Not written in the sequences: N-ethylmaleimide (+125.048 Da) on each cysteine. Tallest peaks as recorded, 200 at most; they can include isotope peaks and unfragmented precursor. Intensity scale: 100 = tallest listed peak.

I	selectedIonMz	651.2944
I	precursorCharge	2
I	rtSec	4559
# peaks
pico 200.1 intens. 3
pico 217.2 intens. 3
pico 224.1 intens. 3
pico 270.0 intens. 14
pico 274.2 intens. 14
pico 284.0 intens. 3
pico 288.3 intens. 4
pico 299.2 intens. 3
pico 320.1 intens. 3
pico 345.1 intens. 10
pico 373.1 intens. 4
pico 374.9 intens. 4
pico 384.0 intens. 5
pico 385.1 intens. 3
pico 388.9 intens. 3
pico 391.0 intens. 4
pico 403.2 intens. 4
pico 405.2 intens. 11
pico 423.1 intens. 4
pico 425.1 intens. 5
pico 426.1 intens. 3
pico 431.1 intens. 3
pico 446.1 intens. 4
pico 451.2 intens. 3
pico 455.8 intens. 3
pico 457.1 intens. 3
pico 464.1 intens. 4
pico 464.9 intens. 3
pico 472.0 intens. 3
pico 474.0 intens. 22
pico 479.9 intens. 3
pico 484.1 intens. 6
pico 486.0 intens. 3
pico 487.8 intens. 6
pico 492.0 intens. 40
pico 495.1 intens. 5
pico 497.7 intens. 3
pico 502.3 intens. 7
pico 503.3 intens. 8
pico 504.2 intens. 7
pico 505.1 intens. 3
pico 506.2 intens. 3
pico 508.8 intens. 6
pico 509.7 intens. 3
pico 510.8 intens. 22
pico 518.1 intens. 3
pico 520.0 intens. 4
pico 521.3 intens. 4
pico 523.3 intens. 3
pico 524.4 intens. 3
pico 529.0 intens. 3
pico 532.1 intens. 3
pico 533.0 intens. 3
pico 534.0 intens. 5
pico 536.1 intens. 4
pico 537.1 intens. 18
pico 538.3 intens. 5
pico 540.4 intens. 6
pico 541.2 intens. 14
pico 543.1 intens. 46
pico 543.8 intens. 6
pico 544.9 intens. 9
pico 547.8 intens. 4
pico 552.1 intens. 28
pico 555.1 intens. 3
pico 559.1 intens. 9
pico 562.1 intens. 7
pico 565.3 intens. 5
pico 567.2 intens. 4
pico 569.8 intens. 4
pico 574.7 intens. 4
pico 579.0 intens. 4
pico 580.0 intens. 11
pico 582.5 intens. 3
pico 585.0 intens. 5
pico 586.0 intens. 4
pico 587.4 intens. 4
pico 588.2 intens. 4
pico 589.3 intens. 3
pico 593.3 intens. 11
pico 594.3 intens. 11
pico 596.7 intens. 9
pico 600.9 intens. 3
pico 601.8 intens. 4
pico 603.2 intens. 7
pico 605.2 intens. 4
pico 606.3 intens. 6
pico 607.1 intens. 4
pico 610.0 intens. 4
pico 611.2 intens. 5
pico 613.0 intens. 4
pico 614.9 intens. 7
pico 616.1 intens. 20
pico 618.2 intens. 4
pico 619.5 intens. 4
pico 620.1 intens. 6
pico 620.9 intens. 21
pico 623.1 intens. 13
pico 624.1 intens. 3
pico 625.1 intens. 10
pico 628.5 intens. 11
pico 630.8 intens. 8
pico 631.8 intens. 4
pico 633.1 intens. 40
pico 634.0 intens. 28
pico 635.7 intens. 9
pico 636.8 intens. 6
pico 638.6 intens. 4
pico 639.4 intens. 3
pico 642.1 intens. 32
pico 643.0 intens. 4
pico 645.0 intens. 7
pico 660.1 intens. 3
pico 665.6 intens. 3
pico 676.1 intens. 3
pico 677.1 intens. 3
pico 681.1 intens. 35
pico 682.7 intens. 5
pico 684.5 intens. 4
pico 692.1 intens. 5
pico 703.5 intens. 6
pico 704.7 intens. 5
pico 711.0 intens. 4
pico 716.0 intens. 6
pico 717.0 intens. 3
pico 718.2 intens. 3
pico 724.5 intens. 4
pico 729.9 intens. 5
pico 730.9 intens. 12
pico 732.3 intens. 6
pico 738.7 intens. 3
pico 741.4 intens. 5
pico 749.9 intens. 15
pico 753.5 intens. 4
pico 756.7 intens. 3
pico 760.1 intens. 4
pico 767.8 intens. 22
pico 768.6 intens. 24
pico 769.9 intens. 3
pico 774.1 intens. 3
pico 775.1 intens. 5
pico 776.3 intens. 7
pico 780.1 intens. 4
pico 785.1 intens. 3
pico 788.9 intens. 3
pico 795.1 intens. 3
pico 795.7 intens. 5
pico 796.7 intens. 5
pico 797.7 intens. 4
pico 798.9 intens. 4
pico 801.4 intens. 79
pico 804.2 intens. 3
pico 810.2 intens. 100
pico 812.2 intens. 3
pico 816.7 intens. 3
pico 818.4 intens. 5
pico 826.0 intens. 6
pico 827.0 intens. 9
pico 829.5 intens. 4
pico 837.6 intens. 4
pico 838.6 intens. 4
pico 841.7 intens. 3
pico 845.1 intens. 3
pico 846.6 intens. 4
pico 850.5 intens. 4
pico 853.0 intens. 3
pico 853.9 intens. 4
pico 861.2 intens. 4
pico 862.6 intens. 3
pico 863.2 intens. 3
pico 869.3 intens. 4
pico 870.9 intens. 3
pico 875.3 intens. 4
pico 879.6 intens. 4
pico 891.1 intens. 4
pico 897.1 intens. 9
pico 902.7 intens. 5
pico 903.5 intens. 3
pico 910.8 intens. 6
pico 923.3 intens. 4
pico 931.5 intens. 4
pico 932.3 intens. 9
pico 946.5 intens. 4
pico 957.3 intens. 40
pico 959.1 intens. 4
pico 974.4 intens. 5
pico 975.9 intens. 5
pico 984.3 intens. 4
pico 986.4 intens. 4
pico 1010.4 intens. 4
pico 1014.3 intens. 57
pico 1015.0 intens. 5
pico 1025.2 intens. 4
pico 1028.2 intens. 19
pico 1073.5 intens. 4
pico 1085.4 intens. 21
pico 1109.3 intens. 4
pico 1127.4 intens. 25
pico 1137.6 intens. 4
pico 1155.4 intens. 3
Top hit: DTAGFEEFMVR - 99%
Calculated monoisotopic mass: 1300.5758 Da | Precursor mass error: -1.2 ppm | Cleavages seen: 9 of 10 | Order not fixed by the main ion series: D1-T2
Fragment assignments:
mz,ion
810.2,y6
1014.3,y8
543.1,y9²⁺
492.0,b5
957.3,y7
681.1,y5
642.1,parent-H2O²⁺
552.1,y4
1127.4,b10
474.0,b5-H2O
620.9,b6
1085.4,y9
1028.2,b9
270.0,b3-H2O
405.2,y3
345.1,b4
897.1,b8
1109.3,b10-H2O

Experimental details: The enzyme used for digestion was trypsin. For these measurements the instrument was Orbitrap Fusion Lumos and fragmentation was done by CID. Expect fragment mass errors of up to 0.5 m/z.